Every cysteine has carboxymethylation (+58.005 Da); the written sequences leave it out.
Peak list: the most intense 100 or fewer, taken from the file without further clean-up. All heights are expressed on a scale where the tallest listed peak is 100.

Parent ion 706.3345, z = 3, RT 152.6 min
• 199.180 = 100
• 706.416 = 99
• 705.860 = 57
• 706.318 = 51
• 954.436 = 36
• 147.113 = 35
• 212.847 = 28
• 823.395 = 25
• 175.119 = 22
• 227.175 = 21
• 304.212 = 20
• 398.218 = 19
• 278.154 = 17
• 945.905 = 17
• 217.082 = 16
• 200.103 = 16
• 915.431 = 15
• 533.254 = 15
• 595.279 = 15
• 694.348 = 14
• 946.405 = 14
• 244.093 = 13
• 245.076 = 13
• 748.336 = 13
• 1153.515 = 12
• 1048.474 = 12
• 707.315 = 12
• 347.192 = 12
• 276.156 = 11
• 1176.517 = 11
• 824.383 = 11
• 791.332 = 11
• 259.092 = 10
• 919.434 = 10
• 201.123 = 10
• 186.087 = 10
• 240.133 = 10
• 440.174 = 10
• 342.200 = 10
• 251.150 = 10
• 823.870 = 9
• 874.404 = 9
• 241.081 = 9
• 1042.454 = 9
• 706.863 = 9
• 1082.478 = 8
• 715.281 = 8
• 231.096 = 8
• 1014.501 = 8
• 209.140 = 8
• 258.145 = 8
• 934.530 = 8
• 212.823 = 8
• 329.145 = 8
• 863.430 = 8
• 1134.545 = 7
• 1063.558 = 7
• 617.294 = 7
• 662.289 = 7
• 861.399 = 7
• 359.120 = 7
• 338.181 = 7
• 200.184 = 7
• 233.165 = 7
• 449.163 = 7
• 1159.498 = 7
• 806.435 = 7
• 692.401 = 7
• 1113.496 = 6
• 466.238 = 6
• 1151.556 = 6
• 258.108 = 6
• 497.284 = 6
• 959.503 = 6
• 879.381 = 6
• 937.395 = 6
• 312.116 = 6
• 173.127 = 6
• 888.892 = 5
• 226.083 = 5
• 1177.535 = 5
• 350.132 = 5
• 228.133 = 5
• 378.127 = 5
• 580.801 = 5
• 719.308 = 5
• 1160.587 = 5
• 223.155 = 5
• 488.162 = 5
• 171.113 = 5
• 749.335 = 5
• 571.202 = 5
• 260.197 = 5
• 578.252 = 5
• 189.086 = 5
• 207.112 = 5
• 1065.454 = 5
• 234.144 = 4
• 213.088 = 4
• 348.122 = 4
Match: LLDENENLQEKEEGEAEK - very strong
Mass error: +0.4 ppm | Protein match: Phosphoprotein associated with glycosphingolipid-enriched microdomains 1 (PAG1, F6S2K6)
Assignments:
mz,ion
147.113,y1
276.156,y2
347.192,y3
533.254,y5
662.289,y6
791.332,y7
919.434,y8
1048.474,y9
1176.517,y10
823.870,y14++
945.905,y16++
227.175,b2
342.200,b3
258.145,y2-H2O
1159.498,y10-NH3
879.381,y15-H2O++
937.395,y16-NH3++
199.180,a2
258.108,internal GEA
359.120,internal DEN
488.162,internal DENE
200.184,a2 isotope
946.405,y16++ isotope
Probably mixed in: EEAQMEVEQYR [z=2] - y1 175.119, b2 259.092, y2 338.181, y3 466.238, y4 595.279, y5 694.348, y6 823.395, y7 954.436

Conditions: Species in the dataset: Callithrix jacchus and Mus musculus. Conditions of this sample: health: normal; time: adult; extract: postsynaptic density fraction. Proteins were subjected to digestion with trypsin. These are HCD spectra acquired on Q Exactive HF-X.